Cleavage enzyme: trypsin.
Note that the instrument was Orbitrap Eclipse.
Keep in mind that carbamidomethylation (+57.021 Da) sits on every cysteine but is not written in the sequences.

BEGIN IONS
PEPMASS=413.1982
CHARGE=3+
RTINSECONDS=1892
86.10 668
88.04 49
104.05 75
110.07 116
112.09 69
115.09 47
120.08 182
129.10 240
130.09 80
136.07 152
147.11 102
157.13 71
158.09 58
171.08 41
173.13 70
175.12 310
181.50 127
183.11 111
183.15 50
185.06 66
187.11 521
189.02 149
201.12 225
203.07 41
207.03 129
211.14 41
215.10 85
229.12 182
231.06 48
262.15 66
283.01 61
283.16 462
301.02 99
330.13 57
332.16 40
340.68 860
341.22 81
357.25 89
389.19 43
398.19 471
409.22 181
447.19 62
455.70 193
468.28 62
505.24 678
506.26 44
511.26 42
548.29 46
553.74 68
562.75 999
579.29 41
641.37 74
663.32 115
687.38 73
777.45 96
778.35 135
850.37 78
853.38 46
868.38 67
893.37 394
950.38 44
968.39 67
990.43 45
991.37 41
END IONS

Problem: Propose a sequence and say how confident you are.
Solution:
#1 IDVDDDRFSR: 99%

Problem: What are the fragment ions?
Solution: 86.10 is immonium L/I, 88.04 is immonium D, 112.09 is immonium R-17, 120.08 is immonium F, 158.09 is y1-17, 175.12 is y1, 187.11 is DV-28 internal, 201.12 is a2, 203.07 is DD-28 internal, 215.10 is DV internal, 229.12 is b2, 231.06 is DD internal, 262.15 is y2, 283.16 is y4^2, 330.13 is DVD internal, 332.16 is y5-17^2, 340.68 is y5^2, 389.19 is y6-18^2, 398.19 is y6^2, 409.22 is y3, 447.19 is y7-17^2, 455.70 is y7^2, 505.24 is y8^2, 548.29 is y4-17, 553.74 is y9-18^2, 562.75 is y9^2, 663.32 is y5-17, 778.35 is y6-17, 893.37 is y7-17

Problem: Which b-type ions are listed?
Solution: b2.

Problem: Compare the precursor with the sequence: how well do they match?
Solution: The m/z should be 413.1984 in theory, so the error is -0.6 ppm.